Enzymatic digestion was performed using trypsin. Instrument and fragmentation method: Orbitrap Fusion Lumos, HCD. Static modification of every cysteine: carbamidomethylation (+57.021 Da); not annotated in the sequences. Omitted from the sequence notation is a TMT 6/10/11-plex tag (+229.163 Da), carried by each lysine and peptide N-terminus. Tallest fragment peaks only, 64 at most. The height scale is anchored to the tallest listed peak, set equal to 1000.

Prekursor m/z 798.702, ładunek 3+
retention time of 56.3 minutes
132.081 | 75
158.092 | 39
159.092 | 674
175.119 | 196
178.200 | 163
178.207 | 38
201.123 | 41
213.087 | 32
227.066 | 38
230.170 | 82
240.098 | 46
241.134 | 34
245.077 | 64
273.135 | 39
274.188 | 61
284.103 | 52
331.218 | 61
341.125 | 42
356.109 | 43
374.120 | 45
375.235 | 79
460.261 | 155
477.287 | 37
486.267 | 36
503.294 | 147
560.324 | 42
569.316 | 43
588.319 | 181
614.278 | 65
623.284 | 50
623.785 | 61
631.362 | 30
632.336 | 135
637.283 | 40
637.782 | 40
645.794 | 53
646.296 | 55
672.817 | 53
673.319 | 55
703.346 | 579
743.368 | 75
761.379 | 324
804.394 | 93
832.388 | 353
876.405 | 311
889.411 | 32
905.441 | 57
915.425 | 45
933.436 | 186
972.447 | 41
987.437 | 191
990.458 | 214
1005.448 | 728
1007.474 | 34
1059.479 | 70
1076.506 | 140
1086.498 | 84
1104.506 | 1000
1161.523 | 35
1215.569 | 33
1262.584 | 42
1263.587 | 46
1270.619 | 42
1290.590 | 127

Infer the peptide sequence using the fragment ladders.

The precursor at m/z 798.702 with charge 3+ has a neutral mass of 2393.084 Da.

Take water plus a proton (19.018) as the start and read the y series from the C-terminus:
y1 175.119: +156.101 = R
y2 274.188: +99.069 = V
y3 375.235: +101.047 = T
y4 503.294: +128.059 = Q
y5 632.336: +129.042 = E
y6 761.379: +129.043 = E
y7 876.405: +115.026 = D
y8 1005.448: +129.043 = E
From: last y ion; to: whole peptide (MH+); difference: 1388.64 = a gap that this step does not resolve

b ladder from the N-terminus, baseline proton = 1.007:
b1 331.218: +330.211 = T with the terminal +229.16
b2 460.261: +129.043 = E
b3 588.319: +128.058 = Q
b4 703.346: +115.027 = D
b5 832.388: +129.042 = E
b6 933.436: +101.048 = T
b7 990.458: +57.022 = G
b8 1104.506: +114.048 = N
b9 1290.590: +186.084 = W

b 1290.590 plus y 1005.448 differs from the neutral mass plus two protons by 99.06 = V

The matched sequence, TEQDETGNWVEDEEQTVR, has a theoretical mass of 2393.082 Da.

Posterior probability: 99%
Fragment ions:
y1 +R 175.119
y2 +V 274.188
y3 +T 375.235
y4 +Q 503.294
y5 +E 632.336
y6 +E 761.379
y7 +D 876.405
y8 +E 1005.448
b1 +T 331.218
b2 +E 460.261
b3 +Q 588.319
b4 +D 703.346
b5 +E 832.388
b6 +T 933.436
b7 +G 990.458
b8 +N 1104.506
b9 +W 1290.590
y1-17 158.092
y4-17 486.267
y6-18 743.368
y8-18 987.437
y10-17^2 637.283
b6-18 915.425
b7-18 972.447
b8-18 1086.498
a3 560.324
a5 804.394
a6 905.441
a8 1076.506
a9 1262.584
TV internal 201.123
DE-18 internal 227.066
DE internal 245.077
EDE-18 internal 356.109
EDE internal 374.120
immonium W 159.092
cleaved tag 230.170
y10-17^2 isotope 637.782
a9 isotope 1263.587